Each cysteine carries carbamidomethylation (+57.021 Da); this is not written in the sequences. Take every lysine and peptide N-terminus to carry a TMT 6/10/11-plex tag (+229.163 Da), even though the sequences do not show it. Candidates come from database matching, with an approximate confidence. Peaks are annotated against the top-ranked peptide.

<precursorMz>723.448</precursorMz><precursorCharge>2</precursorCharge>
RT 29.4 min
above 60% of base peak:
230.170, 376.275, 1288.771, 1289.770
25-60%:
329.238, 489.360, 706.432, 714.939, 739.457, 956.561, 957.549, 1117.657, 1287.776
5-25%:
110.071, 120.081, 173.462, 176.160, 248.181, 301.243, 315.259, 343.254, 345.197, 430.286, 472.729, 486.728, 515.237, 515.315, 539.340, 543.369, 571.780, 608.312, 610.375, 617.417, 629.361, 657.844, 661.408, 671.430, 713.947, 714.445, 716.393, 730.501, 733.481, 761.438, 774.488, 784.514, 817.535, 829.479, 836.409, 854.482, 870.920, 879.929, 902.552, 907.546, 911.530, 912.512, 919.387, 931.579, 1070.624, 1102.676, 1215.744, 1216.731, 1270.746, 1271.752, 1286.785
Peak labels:
376.275 y1
489.360 y2
617.417 y3
730.501 y4
817.535 y5
931.579 y6
1117.657 y7
329.238 b1
515.315 b2
629.361 b3
716.393 b4
829.479 b5
1070.624 b7
301.243 a1
714.445 parent-H2O^2+
714.939 parent-NH3^2+
230.170 intact tag
Match: VWNSLQLK (0.99)
Mods: only the fixed ones; Molecular formula: C62[13C]8H114N14[15N]2O16; Bonds covered: 7 of 7; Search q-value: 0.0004; Protein: Centrosome-associated protein ALMS1 (ALMS1, Q8TCU4); Residues: 2642-2649; Measured neutral mass: 1444.881 Da; Residues the ladder does not order: none

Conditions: Sampled organism(s): Homo sapiens. The sample: material: sperm from semen; clinical group: normal. Proteolysis was carried out with trypsin. MS instrument: Orbitrap Fusion | fragmentation: HCD.